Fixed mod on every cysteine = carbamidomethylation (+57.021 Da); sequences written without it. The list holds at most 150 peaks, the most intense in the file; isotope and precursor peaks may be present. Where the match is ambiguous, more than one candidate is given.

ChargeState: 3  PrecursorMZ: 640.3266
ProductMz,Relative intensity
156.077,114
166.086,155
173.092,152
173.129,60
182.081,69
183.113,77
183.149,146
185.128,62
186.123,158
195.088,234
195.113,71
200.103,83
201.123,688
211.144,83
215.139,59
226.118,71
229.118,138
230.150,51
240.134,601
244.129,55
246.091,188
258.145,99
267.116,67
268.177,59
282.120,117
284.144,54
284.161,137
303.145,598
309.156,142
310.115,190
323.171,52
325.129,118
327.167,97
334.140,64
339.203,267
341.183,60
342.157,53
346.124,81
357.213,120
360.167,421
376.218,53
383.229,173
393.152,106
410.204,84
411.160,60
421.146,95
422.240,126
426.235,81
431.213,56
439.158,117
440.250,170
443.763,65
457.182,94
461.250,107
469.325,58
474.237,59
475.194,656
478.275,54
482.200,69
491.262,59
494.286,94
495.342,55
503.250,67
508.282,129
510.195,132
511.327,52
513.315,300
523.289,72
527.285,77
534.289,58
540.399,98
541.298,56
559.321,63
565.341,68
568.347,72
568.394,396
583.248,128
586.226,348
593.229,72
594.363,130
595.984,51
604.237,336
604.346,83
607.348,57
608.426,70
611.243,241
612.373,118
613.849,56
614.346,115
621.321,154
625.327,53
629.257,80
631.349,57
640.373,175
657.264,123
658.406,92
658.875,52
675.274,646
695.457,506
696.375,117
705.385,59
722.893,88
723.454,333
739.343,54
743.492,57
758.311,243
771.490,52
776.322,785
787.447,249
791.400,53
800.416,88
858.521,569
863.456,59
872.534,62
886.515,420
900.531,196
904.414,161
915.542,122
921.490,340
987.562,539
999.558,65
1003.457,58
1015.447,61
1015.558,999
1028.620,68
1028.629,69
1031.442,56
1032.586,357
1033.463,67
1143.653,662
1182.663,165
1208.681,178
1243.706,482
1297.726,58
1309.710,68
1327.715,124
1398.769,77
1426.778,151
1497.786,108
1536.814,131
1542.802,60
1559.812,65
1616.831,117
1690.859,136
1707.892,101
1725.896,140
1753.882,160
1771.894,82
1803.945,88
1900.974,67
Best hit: DLKRPIYEKTAEN[+0.9840]GHF (secure)
Modifications: deamidation on N13 | Molecular formula: C86H131N23O27 | Monoisotopic mass: 1917.9585 Da | Precursor mass error: -0.3 ppm | Intensity explained: 57% | Bond coverage: 14 of 15 | Protein's organism: Caenorhabditis elegans | Precursor neutral mass: 1917.958 Da | Order not fixed by the main ion series: P5-I6
Peak assignments: 166.09: y_1 | 173.09: internal-TA | 183.15: internal-PI-28 | 195.09: internal-GH | 201.12: a_2 | 211.14: internal-PI | 229.12: b_2 | 230.15: internal-KT | 240.13: internal-EK-18 | 258.15: internal-EK | 303.15: y_2 | 310.12: internal-N[+0.9840]GH | 339.20: b_3-18 | 342.16: y_3-18 | 357.21: b_3 | 360.17: y_3 | 439.16: internal-EN[+0.9840]GH | 443.76: b_7^2+ | 457.18: y_4-18 | 475.19: y_4 | 495.34: internal-LKRP | 503.25: internal-PIYE | 508.28: b_8^2+ | 513.32: b_4 | 534.29: internal-IYEK | 586.23: y_5-18 | 604.24: y_5 | 613.85: b_10-18^2+ | 614.35: b_10-17^2+ | 631.35: internal-PIYEK | 657.26: y_6-18 | 675.27: y_6 | 695.46: a_6 | 722.89: b_12^2+ | 723.45: b_6 | 758.31: y_7-18 | 776.32: y_7 | 858.52: a_7 | 886.52: b_7 | 904.41: y_8 | 987.56: a_8 | 1015.45: y_9-18 | 1015.56: b_8 | 1033.46: y_9 | 1143.65: b_9 | 1297.73: b_11-18 | 1426.78: b_12-18 | 1559.81: b_13 | 1616.83: b_14 | 1690.86: y_14 | 1725.90: a_15 | 1753.88: b_15 | 1803.95: y_15

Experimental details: Taxon: Caenorhabditis elegans. Sample details: strain: syp-4::ha(ie29); gfp::cosa-1(meIs8); genotype: HA-tagged SYP-4, GFP-tagged COSA-1; material: meiotic nuclei from germline; time: young adult (48 hours after L1); medium: peptone-enriched nematode growth medium with E. coli OP50; treatment: bait: anti-HA antibody (SYP-4::HA); extract: anti-HA immunoprecipitation, in-gel digestion. The protease here was chymotrypsin.